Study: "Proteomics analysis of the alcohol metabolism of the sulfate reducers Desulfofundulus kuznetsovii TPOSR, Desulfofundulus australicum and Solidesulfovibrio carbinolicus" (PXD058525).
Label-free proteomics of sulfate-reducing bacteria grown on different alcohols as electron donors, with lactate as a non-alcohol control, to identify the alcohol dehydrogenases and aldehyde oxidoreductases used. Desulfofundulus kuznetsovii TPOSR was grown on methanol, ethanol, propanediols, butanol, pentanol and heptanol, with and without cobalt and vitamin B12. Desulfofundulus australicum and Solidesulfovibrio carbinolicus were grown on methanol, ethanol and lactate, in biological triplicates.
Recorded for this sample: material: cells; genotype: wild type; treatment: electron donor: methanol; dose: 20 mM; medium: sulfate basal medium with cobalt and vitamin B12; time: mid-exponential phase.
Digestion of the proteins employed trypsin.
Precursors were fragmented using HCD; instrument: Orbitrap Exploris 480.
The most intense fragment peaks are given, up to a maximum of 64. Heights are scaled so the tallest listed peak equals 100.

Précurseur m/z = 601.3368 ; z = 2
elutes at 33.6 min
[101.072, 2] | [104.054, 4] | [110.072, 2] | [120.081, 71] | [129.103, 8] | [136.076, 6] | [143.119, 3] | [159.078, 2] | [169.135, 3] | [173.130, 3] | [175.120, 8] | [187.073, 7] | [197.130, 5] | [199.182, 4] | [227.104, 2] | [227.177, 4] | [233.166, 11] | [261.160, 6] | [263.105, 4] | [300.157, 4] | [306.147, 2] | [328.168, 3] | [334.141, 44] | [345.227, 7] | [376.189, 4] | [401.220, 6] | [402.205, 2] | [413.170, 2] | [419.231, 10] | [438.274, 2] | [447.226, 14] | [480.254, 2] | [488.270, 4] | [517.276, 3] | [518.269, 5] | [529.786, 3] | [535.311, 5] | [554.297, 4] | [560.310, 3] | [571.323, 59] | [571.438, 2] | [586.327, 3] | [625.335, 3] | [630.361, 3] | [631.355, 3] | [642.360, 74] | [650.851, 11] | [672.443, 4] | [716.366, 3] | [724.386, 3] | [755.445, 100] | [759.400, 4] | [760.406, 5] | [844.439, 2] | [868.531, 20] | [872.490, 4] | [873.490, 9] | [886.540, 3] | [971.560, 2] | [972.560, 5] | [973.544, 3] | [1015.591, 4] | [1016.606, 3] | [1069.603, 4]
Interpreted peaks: y1 +R 175.12, y3 +GL 345.23, y5 +PE 571.32, y6 +A 642.36, y7 +L 755.45, y8 +I 868.53, y9 +F 1015.59, b2 +AD 187.07, b3 +F 334.14, b4 +I 447.23, b5 +L 560.31, y5-NH3 554.30, y6-NH3 625.34, a2 159.08, a3 306.15, a4 419.23, IL-CO internal 199.18, PE internal 227.10, IL internal 227.18, FI-CO internal 233.17, FI internal 261.16, DF internal 263.11, EGL internal 300.16, DFI internal 376.19, imm F 120.08
Ranking:
1) ADFILAPEGLR, 0.99
Chemical formula: C55H88N14O16
Mass error: +7.3 ppm
Explained intensity: 76%
Cleavages seen: 7 of 10
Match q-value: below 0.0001
Order not shown by the fragments: A1-D2, P7-E8, G9-L10